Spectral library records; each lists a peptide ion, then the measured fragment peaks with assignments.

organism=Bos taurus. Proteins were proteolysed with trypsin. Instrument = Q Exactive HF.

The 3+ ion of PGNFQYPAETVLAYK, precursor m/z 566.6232
120.081	33	immonium F
129.102	30	y1-18
130.087	10	y1-17
136.076	100	immonium Y
141.103	15	internal-PA-28
143.118	13	?
147.113	34	y1
169.096	14	internal-PA
173.128	16	internal-TV-28
175.119	14	?
181.097	16	?
183.149	11	?
199.180	9	?
201.123	16	internal-TV
211.144	10	?
245.096	10	?
252.099	9	b3-17
269.124	19	b3
291.491	9	?
303.555	12	?
303.587	12	?
310.175	14	y2
325.102	10	?
331.176	13	?
333.190	14	?
334.673	9	?
358.180	16	?
381.214	12	y3
390.778	9	?
416.189	12	b4
481.267	11	?
482.191	9	?
494.297	14	y4
496.276	11	y9^2+
527.232	9	b5-17
534.316	23	?
544.251	34	b5
558.325	9	?
661.367	20	?
690.288	14	b6-17
694.411	13	y6
707.316	27	b6
751.386	15	?
774.450	22	?
779.806	9	?
800.776	9	?
823.461	23	y7
887.529	12	?
894.499	12	y8
909.045	9	?
961.526	10	?
991.533	13	y9
Conf.: 0.99

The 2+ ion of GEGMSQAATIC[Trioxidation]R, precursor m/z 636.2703
88.039	5	?
96.307	4	?
101.071	7	immonium Q
129.103	8	?
136.075	10	?
141.066	6	?
143.081	4	internal-AA
147.113	6	?
151.165	3	?
157.108	6	y1-18
159.076	8	a2
161.075	5	?
171.077	6	?
175.119	71	y1
187.071	13	b2
188.103	16	?
216.098	22	a3
218.149	5	?
225.085	4	?
237.123	6	?
244.093	42	b3
265.118	4	?
274.167	4	?
284.631	3	?
299.134	30	?
303.550	4	?
326.113	100	y2
329.131	4	?
375.132	4	b4
386.161	4	?
439.198	31	y3
489.303	10	?
506.758	10	?
507.253	7	?
507.746	5	?
540.243	30	y4
541.521	4	?
550.225	4	?
583.788	12	?
593.275	5	y5-18
600.346	4	?
611.283	19	y5
626.818	7	?
627.307	13	?
652.366	21	?
664.293	4	?
682.320	15	y6
701.390	4	?
793.366	4	?
815.432	19	?
897.410	7	y8
1024.809	4	?
1131.834	4	?
Conf.: 0.90